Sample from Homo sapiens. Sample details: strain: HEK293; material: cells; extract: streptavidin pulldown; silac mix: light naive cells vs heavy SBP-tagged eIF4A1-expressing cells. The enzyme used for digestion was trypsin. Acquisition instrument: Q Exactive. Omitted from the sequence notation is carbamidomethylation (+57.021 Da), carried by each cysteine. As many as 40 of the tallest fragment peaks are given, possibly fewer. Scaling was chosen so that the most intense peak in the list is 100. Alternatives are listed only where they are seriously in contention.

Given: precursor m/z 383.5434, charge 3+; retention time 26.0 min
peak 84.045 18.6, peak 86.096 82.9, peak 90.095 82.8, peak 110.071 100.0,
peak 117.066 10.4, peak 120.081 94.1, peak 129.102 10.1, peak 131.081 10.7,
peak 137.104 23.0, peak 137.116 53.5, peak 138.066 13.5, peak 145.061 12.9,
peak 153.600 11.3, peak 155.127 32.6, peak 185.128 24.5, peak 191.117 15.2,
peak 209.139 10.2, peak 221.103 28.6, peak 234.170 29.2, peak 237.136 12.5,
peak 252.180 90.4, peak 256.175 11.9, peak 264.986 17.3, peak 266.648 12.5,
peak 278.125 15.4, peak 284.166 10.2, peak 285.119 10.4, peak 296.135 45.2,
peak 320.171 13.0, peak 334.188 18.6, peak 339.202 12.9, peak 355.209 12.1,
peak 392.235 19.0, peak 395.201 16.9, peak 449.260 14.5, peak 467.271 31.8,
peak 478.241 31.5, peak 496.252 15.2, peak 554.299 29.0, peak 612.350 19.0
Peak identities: 110.071 imm(H); 117.066 int SG-CO; 131.081 a2; 137.116 y1-H2O; 145.061 int SG; 155.127 y1; 209.139 int HV-CO; 234.170 y2-H2O; 237.136 int HV; 252.180 y2; 278.125 b3-H2O; 296.135 b3; 392.235 y4-H2O; 395.201 b4; 449.260 y5-H2O; 467.271 y5; 478.241 b5-H2O; 496.252 b5; 554.299 y6
ID: SAHVTVSGGTPK[+8.0142]
Assignment confidence: 99%
Not ruled out: none found
Chemical formula: C42[13C]6H81N13[15N]2O17 | Theoretical neutral mass: 1147.6077 Da | Intensity explained: 52% | Bonds covered: 7 of 11 | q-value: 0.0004 | Organism: Homo sapiens | Observed mass: 1147.608 Da